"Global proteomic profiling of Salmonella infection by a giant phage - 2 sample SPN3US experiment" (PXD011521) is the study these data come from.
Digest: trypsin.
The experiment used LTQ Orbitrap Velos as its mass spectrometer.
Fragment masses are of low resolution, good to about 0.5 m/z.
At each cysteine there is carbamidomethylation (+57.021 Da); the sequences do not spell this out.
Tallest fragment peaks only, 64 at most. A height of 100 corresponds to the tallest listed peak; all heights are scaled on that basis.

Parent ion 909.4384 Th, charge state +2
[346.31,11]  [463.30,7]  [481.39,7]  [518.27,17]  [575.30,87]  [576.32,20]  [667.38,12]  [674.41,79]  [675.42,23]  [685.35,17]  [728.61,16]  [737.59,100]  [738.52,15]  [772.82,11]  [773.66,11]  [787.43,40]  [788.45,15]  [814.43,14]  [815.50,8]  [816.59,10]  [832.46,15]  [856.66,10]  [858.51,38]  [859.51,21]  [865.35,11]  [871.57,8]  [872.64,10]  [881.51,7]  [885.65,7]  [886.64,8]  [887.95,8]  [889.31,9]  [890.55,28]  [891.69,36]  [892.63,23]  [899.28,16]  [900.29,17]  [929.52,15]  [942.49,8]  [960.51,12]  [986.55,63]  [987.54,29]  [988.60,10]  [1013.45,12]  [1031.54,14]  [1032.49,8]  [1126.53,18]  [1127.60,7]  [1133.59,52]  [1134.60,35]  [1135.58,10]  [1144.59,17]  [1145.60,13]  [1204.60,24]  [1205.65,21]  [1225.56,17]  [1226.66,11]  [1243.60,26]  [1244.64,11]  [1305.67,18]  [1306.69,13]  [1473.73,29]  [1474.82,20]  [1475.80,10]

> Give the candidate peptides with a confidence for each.
GESAPATAFGAAIVGGDNGR
ID confidence: 99%

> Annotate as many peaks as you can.
y3 at 346.31, y5 at 518.27, y6 at 575.30, y6+i at 576.32, b8-H2O at 667.38, y7 at 674.41, y7+i at 675.42, b8 at 685.35, y16(2+) at 737.59, y8 at 787.43, y8+i at 788.45, b9-H2O at 814.43, b9-H2O+i at 815.50, y18(2+) at 816.59, b9 at 832.46, y9 at 858.51, y9+i at 859.51, b10 at 889.31, y10 at 929.52, b11-H2O at 942.49, b11 at 960.51, y11 at 986.55, y11+i at 987.54, b12-H2O at 1013.45, b12 at 1031.54, b12+i at 1032.49, b13-H2O at 1126.53, y12 at 1133.59, y12+i at 1134.60, b13 at 1144.59, b13+i at 1145.60, y13 at 1204.60, y13+i at 1205.65, b14-H2O at 1225.56, b14-H2O+i at 1226.66, b14 at 1243.60, b14+i at 1244.64, y14 at 1305.67, y14+i at 1306.69, y16 at 1473.73, y16+i at 1474.82

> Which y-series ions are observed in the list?
y3, y5, y6, y7, y8, y9, y10, y11, y12, y13, y14, y16 and y18.